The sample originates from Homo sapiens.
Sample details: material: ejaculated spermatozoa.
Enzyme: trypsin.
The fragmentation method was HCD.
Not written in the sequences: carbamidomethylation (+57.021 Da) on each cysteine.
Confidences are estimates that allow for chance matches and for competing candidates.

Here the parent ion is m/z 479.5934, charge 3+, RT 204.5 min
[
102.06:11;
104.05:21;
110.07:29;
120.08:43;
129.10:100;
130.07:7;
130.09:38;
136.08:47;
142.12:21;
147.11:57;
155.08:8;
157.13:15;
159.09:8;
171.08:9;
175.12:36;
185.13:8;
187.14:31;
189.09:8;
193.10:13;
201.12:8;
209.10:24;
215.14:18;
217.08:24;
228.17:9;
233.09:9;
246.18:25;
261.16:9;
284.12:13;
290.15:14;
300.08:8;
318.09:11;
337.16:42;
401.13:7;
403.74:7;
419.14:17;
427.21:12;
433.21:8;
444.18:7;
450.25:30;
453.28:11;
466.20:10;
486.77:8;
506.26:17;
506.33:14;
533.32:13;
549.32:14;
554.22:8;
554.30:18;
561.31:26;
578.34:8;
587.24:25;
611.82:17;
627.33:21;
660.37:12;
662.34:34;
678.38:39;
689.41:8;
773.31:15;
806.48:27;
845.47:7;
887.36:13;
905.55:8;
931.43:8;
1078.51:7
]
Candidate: ITDSDVKGDLFVK (0.99)
Modified residues: none; Molecular formula: C64H105N15O22; Precursor mass error: +1.7 ppm; Bond coverage: 9 of 12; Protein match: Izumo sperm-egg fusion protein 1 (IZUMO1, Q8IYV9); Location: 97-109; Taxon: Homo sapiens
Annotation:
[
102.06:11 none;
104.05:21 none;
110.07:29 none;
120.08:43 imm(F);
129.10:100 y1-H2O;
130.07:7 none;
130.09:38 y1-NH3;
136.08:47 none;
142.12:21 none;
147.11:57 y1;
155.08:8 none;
157.13:15 none;
159.09:8 none;
171.08:9 none;
175.12:36 none;
185.13:8 none;
187.14:31 a2;
189.09:8 none;
193.10:13 none;
201.12:8 none;
209.10:24 none;
215.14:18 b2;
217.08:24 none;
228.17:9 y2-H2O;
233.09:9 none;
246.18:25 y2;
261.16:9 none;
284.12:13 none;
290.15:14 none;
300.08:8 none;
318.09:11 none;
337.16:42 none;
401.13:7 none;
403.74:7 y7++;
419.14:17 internal TDSD;
427.21:12 none;
433.21:8 internal GDLF;
444.18:7 none;
450.25:30 none;
453.28:11 y8++;
466.20:10 none;
486.77:8 none;
506.26:17 none;
506.33:14 y4;
533.32:13 none;
549.32:14 none;
554.22:8 none;
554.30:18 y10++;
561.31:26 none;
578.34:8 none;
587.24:25 none;
611.82:17 y11++;
627.33:21 none;
660.37:12 y6-H2O;
662.34:34 y12++;
678.38:39 y6;
689.41:8 none;
773.31:15 none;
806.48:27 y7;
845.47:7 none;
887.36:13 none;
905.55:8 y8;
931.43:8 b9;
1078.51:7 none
]